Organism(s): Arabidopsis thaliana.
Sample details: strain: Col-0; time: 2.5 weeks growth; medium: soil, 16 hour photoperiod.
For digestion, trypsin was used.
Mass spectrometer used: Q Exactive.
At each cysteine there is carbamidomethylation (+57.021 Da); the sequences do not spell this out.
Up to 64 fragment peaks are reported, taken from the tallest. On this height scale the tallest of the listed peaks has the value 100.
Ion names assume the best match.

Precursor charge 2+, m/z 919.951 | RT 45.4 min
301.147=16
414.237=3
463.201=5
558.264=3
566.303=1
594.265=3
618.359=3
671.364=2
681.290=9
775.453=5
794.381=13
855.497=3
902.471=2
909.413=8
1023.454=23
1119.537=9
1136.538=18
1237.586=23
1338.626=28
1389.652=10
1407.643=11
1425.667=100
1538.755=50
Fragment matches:
| m/z | ion |
|---|---|
| 594.265 | y4 |
| 681.290 | y5 +S |
| 794.381 | y6 +L |
| 909.413 | y7 +D |
| 1023.454 | y8 +N |
| 1136.538 | y9 +L |
| 1237.586 | y10 +T |
| 1338.626 | y11 +T |
| 1425.667 | y12 +S |
| 1538.755 | y13 +I |
| 414.237 | b4 |
| 463.201 | y3-NH3 |
| 1407.643 | y12-H2O |
Sequences that fit:
1. NSVISTTLNDLSNW[+31.9898]SR - strong
Elemental formula: C76H123N23O30
Calculated mass: 1837.8806 Da
Explained intensity: 84%
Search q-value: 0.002
Protein's organism: Arabidopsis thaliana
Measured neutral mass: 1837.887 Da
Order not fixed by the main ion series: N1-V3, N13-R16